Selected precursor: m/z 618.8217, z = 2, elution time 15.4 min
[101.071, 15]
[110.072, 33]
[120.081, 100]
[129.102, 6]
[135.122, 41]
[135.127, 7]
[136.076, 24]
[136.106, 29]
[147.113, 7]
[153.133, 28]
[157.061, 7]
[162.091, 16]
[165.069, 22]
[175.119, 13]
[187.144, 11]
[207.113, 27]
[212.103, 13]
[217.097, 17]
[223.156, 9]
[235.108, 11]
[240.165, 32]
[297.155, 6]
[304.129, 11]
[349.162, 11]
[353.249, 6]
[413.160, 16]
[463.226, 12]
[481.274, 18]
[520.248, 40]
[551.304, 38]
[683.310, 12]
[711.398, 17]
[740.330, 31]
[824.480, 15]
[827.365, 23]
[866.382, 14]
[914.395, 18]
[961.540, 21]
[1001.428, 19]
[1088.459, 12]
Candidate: M(+15.99)QHLEQTLSK(+6.02), probability 99%
Formula: C45[13C]6H87N15O18S; Mass error: +1.0 ppm; Intensity explained: 38%; Cleavages seen: 6 of 9
Peaks accounted for: 135.122 y1-H2O, 110.072 imm. H, 240.165 y2, 136.106 y1-NH3, 153.133 y1, 961.540 y8, 481.274 y8++, 711.398 y6, 413.160 b3, 101.071 imm. Q, 824.480 y7, 866.382 b7-H2O, 212.103 b2-CH4SO, 349.162 b3-CH4SO, 353.249 y3

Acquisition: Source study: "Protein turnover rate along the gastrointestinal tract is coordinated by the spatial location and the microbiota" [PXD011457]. The sample was obtained from Mus musculus. Experimental condition: treatment: germ-free. The proteins had been digested by trypsin. MS2 fragmentation method: HCD.